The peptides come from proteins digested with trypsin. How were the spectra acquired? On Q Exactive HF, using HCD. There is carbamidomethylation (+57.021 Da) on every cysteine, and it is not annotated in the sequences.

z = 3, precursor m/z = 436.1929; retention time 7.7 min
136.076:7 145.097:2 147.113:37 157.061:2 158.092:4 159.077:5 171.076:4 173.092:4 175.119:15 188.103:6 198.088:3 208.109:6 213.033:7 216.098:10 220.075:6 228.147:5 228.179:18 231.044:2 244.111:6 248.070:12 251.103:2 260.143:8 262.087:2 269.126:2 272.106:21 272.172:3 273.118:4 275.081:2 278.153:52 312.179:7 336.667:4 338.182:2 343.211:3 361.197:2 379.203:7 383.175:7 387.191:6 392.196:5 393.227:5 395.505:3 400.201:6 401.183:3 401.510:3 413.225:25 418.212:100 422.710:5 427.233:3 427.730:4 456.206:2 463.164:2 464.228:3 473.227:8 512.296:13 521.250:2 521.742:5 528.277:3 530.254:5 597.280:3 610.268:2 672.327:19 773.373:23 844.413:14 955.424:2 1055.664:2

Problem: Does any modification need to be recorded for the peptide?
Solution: No modification to report.

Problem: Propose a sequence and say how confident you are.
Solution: {"SCNTATCVTHR": 0.99}

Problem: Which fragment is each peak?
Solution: 175.119 (y1), 312.179 (y2), 413.225 (y3), 512.296 (y4), 672.327 (y5), 336.667 (y5++), 773.373 (y6), 387.191 (y6++), 844.413 (y7), 422.710 (y7++), 473.227 (y8++), 530.254 (y9++), 610.268 (y10++), 248.070 (b2), 463.164 (b4), 158.092 (y1-NH3), 464.228 (y8-H2O++), 521.250 (y9-H2O++), 521.742 (y9-NH3++), 220.075 (a2), 338.182 (internal VTH)

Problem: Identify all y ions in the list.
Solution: y1, y2, y3, y4, y5, y6, y7, y8, y9 and y10.

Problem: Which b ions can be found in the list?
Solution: b2 and b4.

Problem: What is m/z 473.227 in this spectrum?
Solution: For m/z 473.227, the assignment is y8++: the last 8 residues (TATCVTHR), charge 2+.

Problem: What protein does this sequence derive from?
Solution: Calcitonin gene-related peptide 2 (CALCB, Q9N0T3), residues 84 to 94 (other genes whose proteins hold it: 1).